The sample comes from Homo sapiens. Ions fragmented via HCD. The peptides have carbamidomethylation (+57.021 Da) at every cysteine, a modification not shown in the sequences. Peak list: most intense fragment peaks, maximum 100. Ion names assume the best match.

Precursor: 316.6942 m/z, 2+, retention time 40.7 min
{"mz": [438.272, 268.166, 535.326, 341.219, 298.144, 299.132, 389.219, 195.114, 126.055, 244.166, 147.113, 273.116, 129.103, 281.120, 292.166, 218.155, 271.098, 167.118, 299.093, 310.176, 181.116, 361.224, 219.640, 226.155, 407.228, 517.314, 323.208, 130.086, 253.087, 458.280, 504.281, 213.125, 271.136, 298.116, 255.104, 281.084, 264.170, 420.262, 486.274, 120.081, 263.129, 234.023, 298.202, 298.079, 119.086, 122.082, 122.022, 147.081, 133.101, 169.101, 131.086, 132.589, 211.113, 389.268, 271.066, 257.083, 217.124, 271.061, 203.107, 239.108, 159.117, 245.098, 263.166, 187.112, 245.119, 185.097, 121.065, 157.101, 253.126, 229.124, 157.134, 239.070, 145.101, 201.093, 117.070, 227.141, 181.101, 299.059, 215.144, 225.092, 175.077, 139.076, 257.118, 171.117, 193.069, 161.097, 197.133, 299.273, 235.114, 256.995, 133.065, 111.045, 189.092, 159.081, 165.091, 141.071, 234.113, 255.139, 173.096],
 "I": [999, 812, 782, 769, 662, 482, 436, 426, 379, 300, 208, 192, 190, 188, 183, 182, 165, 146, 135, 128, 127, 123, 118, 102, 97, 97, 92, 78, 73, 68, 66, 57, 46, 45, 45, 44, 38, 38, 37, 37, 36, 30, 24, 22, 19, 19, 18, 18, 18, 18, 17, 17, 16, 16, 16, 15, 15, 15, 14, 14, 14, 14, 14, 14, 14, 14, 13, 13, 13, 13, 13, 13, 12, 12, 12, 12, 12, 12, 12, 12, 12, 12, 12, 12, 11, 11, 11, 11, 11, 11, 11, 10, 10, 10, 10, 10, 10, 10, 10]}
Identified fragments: 147.113 is y1 +K | 244.166 is y2 +P | 341.219 is y3 +P | 438.272 is y4 +P | 219.640 is y4(2+) | 535.326 is y5 +P | 268.166 is y5(2+) | 195.114 is b2 +PP | 292.166 is b3 +P | 389.219 is b4 +P | 486.274 is b5 +P | 129.103 is y1-H2O | 130.086 is y1-NH3 | 226.155 is y2-H2O | 227.141 is y2-NH3 | 323.208 is y3-H2O | 420.262 is y4-H2O | 167.118 is a2 | 264.170 is a3 | 361.224 is a4 | 458.280 is a5
Interpretation: PPPPPK - 95%
Elemental formula: C31H49N7O7
Calculated monoisotopic mass: 631.3693 Da
Stretches of unproven order: none